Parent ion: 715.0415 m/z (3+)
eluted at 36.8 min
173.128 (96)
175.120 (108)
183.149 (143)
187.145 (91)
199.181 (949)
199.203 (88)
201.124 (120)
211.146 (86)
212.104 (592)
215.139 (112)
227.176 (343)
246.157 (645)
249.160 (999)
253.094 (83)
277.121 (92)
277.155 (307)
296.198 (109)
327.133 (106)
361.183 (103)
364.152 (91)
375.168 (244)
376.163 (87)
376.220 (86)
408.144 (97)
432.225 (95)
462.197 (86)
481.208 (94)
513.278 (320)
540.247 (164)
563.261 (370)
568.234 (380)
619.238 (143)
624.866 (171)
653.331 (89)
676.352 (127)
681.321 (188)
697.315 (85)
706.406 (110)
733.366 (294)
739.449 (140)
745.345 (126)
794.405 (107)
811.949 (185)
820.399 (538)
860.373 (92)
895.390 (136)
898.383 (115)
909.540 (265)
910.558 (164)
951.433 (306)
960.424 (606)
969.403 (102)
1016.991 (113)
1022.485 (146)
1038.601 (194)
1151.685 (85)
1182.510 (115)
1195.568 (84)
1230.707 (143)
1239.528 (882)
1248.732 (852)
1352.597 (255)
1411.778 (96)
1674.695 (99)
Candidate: IYEDPNYPLEGLLIHTQK
Match probability: 99%
Next best: -
Chemical formula: C99H151N23O30; Theoretical neutral mass: 2142.0997 Da; Precursor neutral mass: 2142.103 Da
Peak assignments:
249.160 a2
277.155 b2
327.133 int. DPN
375.168 int. PNY
376.220 y3
513.278 y4
624.866 y11++
706.406 y12++
739.449 y6
811.949 y14++
895.390 b7
909.540 y8
1038.601 y9
1151.685 y10
1230.707 y11-H2O
1248.732 y11
1411.778 y12
Probable co-eluting peptide: LLSIDDHIGC[+57.0215]AMSGLMADAR, 3+, precursor 716.01. Ions: y1 175.120, b2 227.176, y2 246.157, y3 361.183, y5 563.261, y7 733.366, b7 794.405, y8 820.399, y9 951.433, y11 1182.510, y12 1239.528

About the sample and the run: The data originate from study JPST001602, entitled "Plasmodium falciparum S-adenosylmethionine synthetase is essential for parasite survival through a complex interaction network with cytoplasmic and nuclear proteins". Recorded for this sample: organism: Plasmodium falciparum; strain: NF54; extract: streptavidin pull-down of biotinylated proteins; method: nanoLC-MS/MS Orbitrap Exploris 480 DDA positive mode. The proteins underwent trypsin digestion. The method of fragmentation was HCD.